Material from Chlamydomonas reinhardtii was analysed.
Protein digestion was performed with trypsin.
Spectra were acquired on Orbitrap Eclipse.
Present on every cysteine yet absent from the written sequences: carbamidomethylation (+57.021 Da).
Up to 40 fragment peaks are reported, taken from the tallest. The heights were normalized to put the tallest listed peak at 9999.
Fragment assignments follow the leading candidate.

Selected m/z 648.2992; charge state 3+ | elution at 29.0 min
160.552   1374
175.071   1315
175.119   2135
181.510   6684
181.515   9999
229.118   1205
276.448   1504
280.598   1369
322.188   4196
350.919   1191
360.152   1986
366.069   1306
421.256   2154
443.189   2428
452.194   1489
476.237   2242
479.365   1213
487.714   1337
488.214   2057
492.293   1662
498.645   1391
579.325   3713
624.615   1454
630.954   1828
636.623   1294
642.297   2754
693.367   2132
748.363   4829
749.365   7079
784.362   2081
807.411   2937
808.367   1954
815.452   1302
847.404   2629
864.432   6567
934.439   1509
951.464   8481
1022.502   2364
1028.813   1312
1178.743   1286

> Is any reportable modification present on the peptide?
No modification to report.

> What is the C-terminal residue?
Arginine (R).

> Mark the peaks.
175.12 y1+ +R | 322.19 y2+ +F | 421.26 y3+ +V | 492.29 y4+ +A | 579.33 y5+ +S | 693.37 y6+ +N | 807.41 y7+ +N | 864.43 y8+ +G | 951.46 y9+ +S | 476.24 y9++ | 1022.50 y10+ +A | 175.07 b2+ +SS | 360.15 b5+ +GGA | 847.40 y8-NH3+ | 934.44 y9-NH3+ | 642.30 p-H2O+++

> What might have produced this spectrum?
SSGGASGTASGTASGNNSAVFR (confidence 99%)